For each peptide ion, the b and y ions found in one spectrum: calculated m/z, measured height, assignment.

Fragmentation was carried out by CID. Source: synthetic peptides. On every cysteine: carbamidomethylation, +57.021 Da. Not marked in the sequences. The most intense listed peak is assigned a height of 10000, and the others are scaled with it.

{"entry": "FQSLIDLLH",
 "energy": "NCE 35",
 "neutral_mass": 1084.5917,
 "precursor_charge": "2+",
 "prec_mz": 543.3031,
 "Mz": [269.1608, 276.1343, 363.1663, 382.2449, 469.7689, 476.2504, 497.2718, 589.3344, 610.3559, 704.3614, 723.4399, 810.4720, 817.4454, 930.5295],
 "abundance": [100, 3799, 600, 400, 400, 300, 1500, 400, 1899, 300, 1700, 10000, 100, 200],
 "annotation": ["y(2)", "b(2)", "b(3)", "y(3)", "y(8)²⁺", "b(4)", "y(4)", "b(5)", "y(5)", "b(6)", "y(6)", "y(7)", "b(7)", "b(8)"]}

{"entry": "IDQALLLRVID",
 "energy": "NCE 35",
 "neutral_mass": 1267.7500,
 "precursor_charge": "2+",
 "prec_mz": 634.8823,
 "Mz": [247.1288, 346.1973, 357.1768, 428.2140, 456.7975, 462.2873, 502.2984, 511.8215, 520.8268, 541.2980, 568.3635, 578.3402, 615.3824, 654.3821, 728.4665, 767.4662, 841.5505, 912.5877, 923.5673, 1022.6357, 1135.7197],
 "abundance": [1300, 500, 300, 500, 200, 2200, 3101, 8999, 800, 1400, 10000, 500, 2400, 1200, 2000, 1700, 800, 500, 2200, 8999, 100],
 "annotation": ["y(2)", "y(3)", "b(3)", "b(4)", "y(8)²⁺", "b(8)²⁺", "y(4)", "b(9)²⁺", "y(9)²⁺", "b(5)", "b(10)²⁺", "y(10)²⁺", "y(5)", "b(6)", "y(6)", "b(7)", "y(7)", "y(8)", "b(8)", "b(9)", "b(10)"]}

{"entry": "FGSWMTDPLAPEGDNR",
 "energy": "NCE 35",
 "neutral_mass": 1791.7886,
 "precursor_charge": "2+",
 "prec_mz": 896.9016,
 "Mz": [289.1619, 461.2103, 478.2085, 609.2490, 687.3057, 710.2966, 751.3406, 758.3428, 794.8566, 823.3674, 825.3236, 871.4268, 968.4796, 1035.4604, 1083.5065, 1106.4976, 1184.5542, 1315.5947, 1332.5929, 1504.6414, 1618.6842],
 "abundance": [200, 400, 200, 400, 10000, 200, 500, 2700, 300, 200, 3101, 300, 6602, 1700, 1801, 7202, 2400, 800, 300, 400, 100],
 "annotation": ["y(2)", "y(4)", "b(4)", "b(5)", "y(6)", "b(6)", "y(13)²⁺", "y(7)", "y(14)²⁺", "y(15)²⁺", "b(7)", "y(8)", "y(9)", "b(9)", "y(10)", "b(10)", "y(11)", "y(12)", "b(12)", "b(14)", "b(15)"]}

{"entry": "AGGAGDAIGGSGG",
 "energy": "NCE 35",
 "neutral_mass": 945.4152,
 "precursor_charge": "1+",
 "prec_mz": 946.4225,
 "Mz": [429.1729, 447.2198, 500.2100, 518.2569, 613.2940, 633.2839, 670.3155, 690.3053, 727.3369, 761.3424, 814.3690, 818.3639, 871.3904, 875.3854],
 "abundance": [900, 800, 1500, 1400, 10000, 300, 2300, 1500, 1801, 1100, 5098, 3701, 2800, 600],
 "annotation": ["b(6)", "y(6)", "b(7)", "y(7)", "b(8)", "y(8)", "b(9)", "y(9)", "b(10)", "y(10)", "b(11)", "y(11)", "b(12)", "y(12)"]}

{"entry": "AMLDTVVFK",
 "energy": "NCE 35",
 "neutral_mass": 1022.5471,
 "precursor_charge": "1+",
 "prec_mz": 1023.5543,
 "Mz": [294.1812, 316.1689, 393.2496, 431.1959, 492.3181, 532.2435, 593.3657, 631.3120, 708.3926, 730.3804, 821.4767, 877.4488, 952.5172],
 "abundance": [800, 400, 5898, 3701, 2400, 2400, 10000, 9600, 2500, 6499, 2800, 3899, 300],
 "annotation": ["y(2)", "b(3)", "y(3)", "b(4)", "y(4)", "b(5)", "y(5)", "b(6)", "y(6)", "b(7)", "y(7)", "b(8)", "y(8)"]}

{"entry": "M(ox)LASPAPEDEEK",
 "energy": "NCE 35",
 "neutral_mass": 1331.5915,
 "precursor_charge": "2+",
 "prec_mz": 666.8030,
 "Mz": [261.1267, 276.1554, 332.1638, 405.1980, 419.1959, 457.7087, 501.2247, 520.2249, 587.2858, 649.2675, 746.3203, 813.3811, 817.3574, 914.4102, 928.4081, 1001.4422, 1057.4507, 1072.4794, 1186.4933],
 "abundance": [3101, 200, 2500, 200, 2800, 200, 100, 300, 1200, 400, 2700, 200, 500, 10000, 300, 7598, 200, 3501, 300],
 "annotation": ["b(2)", "y(2)", "b(3)", "y(3)", "b(4)", "y(8)²⁺", "y(9)²⁺", "y(4)", "b(6)", "y(5)", "y(6)", "b(8)", "y(7)", "y(8)", "b(9)", "y(9)", "b(10)", "y(10)", "b(11)"]}

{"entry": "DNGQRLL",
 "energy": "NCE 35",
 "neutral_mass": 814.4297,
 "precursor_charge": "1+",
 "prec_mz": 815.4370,
 "Mz": [571.2583, 586.3671, 684.3423, 700.4100],
 "abundance": [400, 200, 800, 10000],
 "annotation": ["b(5)", "y(5)", "b(6)", "y(6)"]}

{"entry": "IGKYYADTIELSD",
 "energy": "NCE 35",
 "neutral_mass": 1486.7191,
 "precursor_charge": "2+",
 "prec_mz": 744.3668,
 "Mz": [221.0768, 299.2078, 334.1609, 456.7267, 462.2711, 463.2035, 513.2687, 576.2875, 577.7900, 625.3344, 634.3321, 659.3141, 677.3352, 687.8248, 696.3715, 792.3622, 811.3985, 863.3993, 912.4462, 1025.5303, 1026.4626, 1154.5729, 1189.5259, 1267.6569, 1374.6423],
 "abundance": [600, 400, 900, 100, 800, 1300, 1100, 900, 2000, 3799, 3101, 2000, 10000, 2300, 3601, 400, 2600, 1200, 1300, 4199, 2500, 4099, 300, 3000, 200],
 "annotation": ["y(2)", "b(3)", "y(3)", "b(8)²⁺", "b(4)", "y(4)", "b(9)²⁺", "y(5)", "b(10)²⁺", "b(5)", "b(11)²⁺", "y(11)²⁺", "y(6)", "y(12)²⁺", "b(6)", "y(7)", "b(7)", "y(8)", "b(8)", "b(9)", "y(9)", "b(10)", "y(10)", "b(11)", "y(12)"]}

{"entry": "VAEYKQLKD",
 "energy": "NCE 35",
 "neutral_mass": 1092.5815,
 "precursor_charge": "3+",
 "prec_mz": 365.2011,
 "Mz": [171.1128, 300.1554, 397.7240, 416.7318, 462.2453, 497.7638, 503.2824],
 "abundance": [700, 100, 1200, 1300, 4500, 10000, 200],
 "annotation": ["b(2)", "b(3)", "y(6)²⁺", "b(7)²⁺", "y(7)²⁺", "y(8)²⁺", "y(4)"]}

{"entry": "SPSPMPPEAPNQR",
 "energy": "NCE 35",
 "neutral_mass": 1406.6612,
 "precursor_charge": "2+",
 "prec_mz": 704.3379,
 "Mz": [272.1241, 369.1768, 406.2065, 454.7329, 500.2173, 514.2732, 520.2531, 568.7795, 585.3104, 597.2701, 612.2955, 660.8219, 694.3229, 714.3529, 811.4057, 823.3655, 894.4026, 908.4584, 1039.4989, 1136.5518, 1223.5837, 1233.5569],
 "abundance": [200, 200, 300, 10000, 2100, 1100, 600, 2900, 1200, 200, 4199, 200, 200, 200, 1100, 600, 600, 8599, 400, 1100, 500, 100],
 "annotation": ["b(3)", "b(4)", "y(7)²⁺", "y(8)²⁺", "b(5)", "y(4)", "y(9)²⁺", "y(10)²⁺", "y(5)", "b(6)", "y(11)²⁺", "y(12)²⁺", "b(7)", "y(6)", "y(7)", "b(8)", "b(9)", "y(8)", "y(9)", "y(10)", "y(11)", "b(12)"]}

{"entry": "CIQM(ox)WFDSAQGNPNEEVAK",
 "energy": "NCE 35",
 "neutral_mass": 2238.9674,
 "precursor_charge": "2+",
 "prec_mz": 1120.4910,
 "Mz": [402.1806, 446.2609, 549.2159, 575.3035, 679.8127, 689.3464, 735.2953, 786.3992, 846.3867, 882.3637, 900.4421, 919.9044, 957.4636, 983.9336, 997.3906, 1040.4757, 1084.4226, 1085.5222, 1155.4598, 1156.5593, 1243.5913, 1283.5183, 1340.5398, 1358.6183, 1454.5828, 1505.6866, 1551.6355, 1665.6785, 1691.7660, 1794.7211, 1838.8014, 1923.7637],
 "abundance": [300, 400, 600, 300, 100, 500, 1200, 10000, 100, 1899, 2200, 200, 7300, 2100, 1700, 200, 1300, 3701, 2000, 2300, 3101, 3301, 1400, 3601, 4800, 2600, 100, 200, 1500, 500, 600, 300],
 "annotation": ["b(3)", "y(4)", "b(4)", "y(5)", "y(13)²⁺", "y(6)", "b(5)", "y(7)", "y(15)²⁺", "b(6)", "y(8)", "y(16)²⁺", "y(9)", "y(17)²⁺", "b(7)", "y(18)²⁺", "b(8)", "y(10)", "b(9)", "y(11)", "y(12)", "b(10)", "b(11)", "y(13)", "b(12)", "y(14)", "b(13)", "b(14)", "y(15)", "b(15)", "y(16)", "b(16)"]}

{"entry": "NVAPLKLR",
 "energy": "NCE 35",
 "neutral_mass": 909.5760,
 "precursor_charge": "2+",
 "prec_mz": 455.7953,
 "Mz": [175.1190, 214.1186, 285.1557, 288.2030, 313.7210, 349.2396, 398.7738, 416.2980, 529.3820, 626.4348, 697.4719, 736.4716],
 "abundance": [200, 3701, 2700, 300, 1100, 8599, 700, 200, 300, 10000, 7998, 200],
 "annotation": ["y(1)", "b(2)", "b(3)", "y(2)", "y(5)²⁺", "y(6)²⁺", "y(7)²⁺", "y(3)", "y(4)", "y(5)", "y(6)", "b(7)"]}